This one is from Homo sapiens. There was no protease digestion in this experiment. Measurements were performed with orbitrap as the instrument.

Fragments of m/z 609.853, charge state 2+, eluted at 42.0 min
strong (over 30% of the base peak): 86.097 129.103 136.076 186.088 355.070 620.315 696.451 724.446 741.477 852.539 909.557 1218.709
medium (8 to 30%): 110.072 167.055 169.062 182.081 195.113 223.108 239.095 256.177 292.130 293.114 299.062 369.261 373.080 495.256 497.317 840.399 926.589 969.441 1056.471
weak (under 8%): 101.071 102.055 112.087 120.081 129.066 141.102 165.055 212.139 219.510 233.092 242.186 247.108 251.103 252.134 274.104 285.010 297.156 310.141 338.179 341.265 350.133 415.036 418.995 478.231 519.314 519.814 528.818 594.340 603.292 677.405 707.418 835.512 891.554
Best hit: RVLQNLKGQY
Reliability: high
Matched intensity: 43%
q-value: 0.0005
Measured neutral mass: 1217.691 Da
Annotated peaks:
86.097 imm. L/I
101.071 imm. Q
112.087 imm. R-NH3
136.076 imm. Y
182.081 y1+
256.177 b2+
292.130 y2-H2O+
293.114 y2-NH3+
310.141 y2+
341.265 a3+
350.133 y3-NH3+
369.261 b3+
478.231 y4-NH3+
495.256 y4+
497.317 b4+
519.314 b9++
594.340 b5-NH3+
696.451 a6+
707.418 b6-NH3+
724.446 b6+
835.512 b7-NH3+
852.539 b7+
891.554 b8-H2O+
909.557 b8+
Likely interfering peptide: YSEGYPGQRY/2 at m/z 610.27, with b2+ 251.103, y2+ 338.179, y5+ 620.315, y7+ 840.399, y8+ 969.441, y9+ 1056.471